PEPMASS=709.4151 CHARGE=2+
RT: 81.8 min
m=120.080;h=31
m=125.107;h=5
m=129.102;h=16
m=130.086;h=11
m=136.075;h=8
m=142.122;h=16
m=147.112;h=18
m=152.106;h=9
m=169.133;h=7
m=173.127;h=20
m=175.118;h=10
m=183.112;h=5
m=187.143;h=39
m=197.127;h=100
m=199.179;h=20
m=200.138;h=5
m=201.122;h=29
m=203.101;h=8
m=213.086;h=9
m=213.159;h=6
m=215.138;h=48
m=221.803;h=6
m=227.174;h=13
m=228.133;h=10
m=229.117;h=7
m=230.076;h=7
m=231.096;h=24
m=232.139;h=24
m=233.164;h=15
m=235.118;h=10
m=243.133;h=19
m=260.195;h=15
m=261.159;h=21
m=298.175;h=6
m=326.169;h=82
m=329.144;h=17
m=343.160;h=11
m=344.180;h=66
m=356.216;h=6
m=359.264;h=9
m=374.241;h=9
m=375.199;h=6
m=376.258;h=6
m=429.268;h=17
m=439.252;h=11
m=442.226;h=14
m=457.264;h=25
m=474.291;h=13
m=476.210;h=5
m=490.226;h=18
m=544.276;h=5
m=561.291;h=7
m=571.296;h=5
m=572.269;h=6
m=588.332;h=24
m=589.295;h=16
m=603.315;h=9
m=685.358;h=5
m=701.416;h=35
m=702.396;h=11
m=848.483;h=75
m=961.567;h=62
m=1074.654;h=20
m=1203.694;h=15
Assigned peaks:
y1 +K: 147.11
y2 +I: 260.20
y3 +V: 359.26
y4 +D: 474.29
y5 +N: 588.33
y6 +L: 701.42
y7 +F: 848.48
y8 +I: 961.57
y9 +I: 1074.65
y10 +E: 1203.69
b2 +LT: 215.14
b3 +E: 344.18
b4 +I: 457.26
y1-H2O: 129.10
y1-NH3: 130.09
b2-H2O: 197.13
b3-H2O: 326.17
b4-H2O: 439.25
a2: 187.14
a4: 429.27
int. II-CO: 199.18
int. LN-CO: 200.14
int. TE-CO: 203.10
int. TE-H2O: 213.09
int. VI: 213.16
int. II: 227.17
int. LN: 228.13
int. ND: 230.08
int. TE: 231.10
int. IF-CO: 233.16
int. EI: 243.13
int. IF: 261.16
int. NDV: 329.14
int. LND: 343.16
int. EII: 356.22
int. IIF: 374.24
int. FLN: 375.20
int. LNDV: 442.23
int. FLND: 490.23
imm(F): 120.08
Proposed sequence: LTEIIFLNDVIK
Confidence: firm, 99%
Next best: -
Modifications: none
Calculated monoisotopic mass: 1416.8228 Da
Explained intensity: 80%
Backbone bonds with an ion: 10 of 11
Protein: DNA-directed RNA polymerase subunit (Polr3a, B2RXC6)
Position in protein: 283-294
Organism: Mus musculus
Precursor neutral mass: 1416.816 Da

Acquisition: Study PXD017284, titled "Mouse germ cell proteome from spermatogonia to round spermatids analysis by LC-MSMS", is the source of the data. The biological source of the sample is Mus musculus. Proteins were digested with trypsin. MS instrument: Q Exactive HF | fragmentation: HCD.